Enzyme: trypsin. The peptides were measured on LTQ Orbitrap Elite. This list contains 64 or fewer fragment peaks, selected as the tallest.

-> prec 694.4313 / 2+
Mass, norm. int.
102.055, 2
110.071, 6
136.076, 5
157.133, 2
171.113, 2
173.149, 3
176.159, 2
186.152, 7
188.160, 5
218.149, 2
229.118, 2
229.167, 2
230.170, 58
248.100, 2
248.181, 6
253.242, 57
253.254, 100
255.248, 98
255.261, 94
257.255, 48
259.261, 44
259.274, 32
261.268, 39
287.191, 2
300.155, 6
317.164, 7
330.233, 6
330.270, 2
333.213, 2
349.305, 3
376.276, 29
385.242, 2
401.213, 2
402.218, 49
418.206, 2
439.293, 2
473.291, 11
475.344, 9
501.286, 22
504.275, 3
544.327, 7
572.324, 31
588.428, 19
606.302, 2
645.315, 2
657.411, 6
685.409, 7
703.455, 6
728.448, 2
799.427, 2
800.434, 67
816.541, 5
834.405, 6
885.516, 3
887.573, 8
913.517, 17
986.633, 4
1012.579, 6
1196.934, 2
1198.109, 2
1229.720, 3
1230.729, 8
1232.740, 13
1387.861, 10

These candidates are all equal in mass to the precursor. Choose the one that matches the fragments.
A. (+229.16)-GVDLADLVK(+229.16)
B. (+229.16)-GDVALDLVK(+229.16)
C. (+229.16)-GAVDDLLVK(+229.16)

Candidate B. Matched b and y fragment ions: 11 for A, 14 for B and 9 for C.

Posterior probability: 0.99
Marked peaks:
mz,ion
230.17,cleaved tag
287.19,b1
300.16,internal ALD
376.28,y1
402.22,b2
473.29,a3
475.34,y2
501.29,b3
544.33,a4
572.32,b4
588.43,y3
657.41,a5
685.41,b5
703.46,y4
800.43,b6
816.54,y5
887.57,y6
913.52,b7
1012.58,b8
1387.86,precursor